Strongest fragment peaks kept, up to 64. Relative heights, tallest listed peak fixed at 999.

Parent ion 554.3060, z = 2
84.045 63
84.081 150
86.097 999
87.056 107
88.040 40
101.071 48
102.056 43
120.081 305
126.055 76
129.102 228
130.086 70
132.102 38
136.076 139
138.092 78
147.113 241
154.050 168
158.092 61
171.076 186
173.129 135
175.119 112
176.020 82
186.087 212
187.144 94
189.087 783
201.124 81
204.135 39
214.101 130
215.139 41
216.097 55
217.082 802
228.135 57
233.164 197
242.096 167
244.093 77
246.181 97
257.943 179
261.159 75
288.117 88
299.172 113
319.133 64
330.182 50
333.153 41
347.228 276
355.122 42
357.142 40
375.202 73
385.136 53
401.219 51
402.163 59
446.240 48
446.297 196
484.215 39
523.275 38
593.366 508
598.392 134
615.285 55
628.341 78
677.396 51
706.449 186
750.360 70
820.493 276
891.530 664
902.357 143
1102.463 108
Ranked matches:
1. SEANIFVTVK - very high
Elemental formula: C50H82N12O16
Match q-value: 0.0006
Protein: Sugar transporter (BKM63_03145, A0A1J7BX57)
Location: 134-143
Measured neutral mass: 1106.597 Da
Residues the ladder does not order: S1-E2
Fragment ions:
y1: 147.113
y2: 246.181
y3: 347.228
y4: 446.297
y5: 593.366
y6: 706.449
y7: 820.493
y8: 891.530
b2: 217.082
b3: 288.117
b4: 402.163
y1-18: 129.102
y1-17: 130.086
b4-17: 385.136
a2: 189.087
int. AN-28: 158.092
int. VT-28: 173.129
int. AN: 186.087
int. VT: 201.124
int. NI: 228.135
int. IF-28: 233.164
int. IF: 261.159
int. ANI: 299.172
int. NIF: 375.202
int. ANIF: 446.240
immonium E-18: 84.045
immonium K-17: 84.081
immonium L/I: 86.097
immonium N: 87.056
immonium E: 102.056
immonium F: 120.081

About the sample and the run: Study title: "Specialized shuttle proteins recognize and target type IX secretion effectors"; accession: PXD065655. The sample analysed here came from Flavobacterium johnsoniae. Recorded for this sample: strain: CJ1827 (streptomycin-resistant derivative of ATCC 17061); material: cell lysate; medium: Casitone Yeast Extract (CYE); extract: anti-GFP co-immunoprecipitation after DSSO cross-linking. The enzyme used for digestion was trypsin. These spectra were measured on Q Exactive Plus. The software merged each recognised isotope cluster into one peak at charge 1.